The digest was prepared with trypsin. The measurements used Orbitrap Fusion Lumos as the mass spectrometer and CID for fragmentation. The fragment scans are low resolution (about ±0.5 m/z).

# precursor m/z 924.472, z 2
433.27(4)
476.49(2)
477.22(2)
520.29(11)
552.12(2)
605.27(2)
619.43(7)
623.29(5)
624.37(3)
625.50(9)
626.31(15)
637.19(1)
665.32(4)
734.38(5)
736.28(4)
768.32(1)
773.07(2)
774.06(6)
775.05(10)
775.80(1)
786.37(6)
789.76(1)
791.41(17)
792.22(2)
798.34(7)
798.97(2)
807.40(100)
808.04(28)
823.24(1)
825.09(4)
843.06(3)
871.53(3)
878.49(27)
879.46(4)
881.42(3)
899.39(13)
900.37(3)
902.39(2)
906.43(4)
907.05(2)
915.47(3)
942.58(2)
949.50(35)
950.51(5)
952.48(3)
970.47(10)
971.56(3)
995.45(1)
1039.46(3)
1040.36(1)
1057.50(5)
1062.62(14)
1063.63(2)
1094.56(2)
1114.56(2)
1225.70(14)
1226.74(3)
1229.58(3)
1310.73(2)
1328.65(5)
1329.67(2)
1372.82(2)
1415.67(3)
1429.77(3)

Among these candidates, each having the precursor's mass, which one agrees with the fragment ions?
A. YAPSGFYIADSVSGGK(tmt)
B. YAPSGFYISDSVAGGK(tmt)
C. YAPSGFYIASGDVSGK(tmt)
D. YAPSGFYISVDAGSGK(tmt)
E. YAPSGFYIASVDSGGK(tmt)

C, peptide YAPSGFYIASGDVSGK(tmt). Count of matched b and y ions: 15 for A, 13 for B, 23 for C, 15 for D and 17 for E.

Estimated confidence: 99%
Interpreted peaks: [(433.27, "y2"), (520.29, "y3"), (619.43, "y4"), (734.38, "y5"), (791.41, "y6"), (878.49, "y7"), (949.50, "y8"), (1062.62, "y9"), (1225.70, "y10"), (1372.82, "y11"), (1429.77, "y12"), (807.40, "y14^2"), (843.06, "y15^2"), (623.29, "b6"), (786.37, "b7"), (899.39, "b8"), (970.47, "b9"), (1057.50, "b10"), (1114.56, "b11"), (1229.58, "b12"), (1328.65, "b13"), (1415.67, "b14"), (605.27, "b6-18"), (768.32, "b7-18"), (881.42, "b8-18"), (952.48, "b9-18"), (1039.46, "b10-18"), (871.53, "a8"), (915.47, "p-18^2"), (792.22, "y6 iso1"), (879.46, "y7 iso1"), (900.37, "b8 iso1"), (950.51, "y8 iso1"), (971.56, "b9 iso1"), (1040.36, "b10-18 iso1"), (1063.63, "y9 iso1"), (1226.74, "y10 iso1"), (1329.67, "b13 iso1")]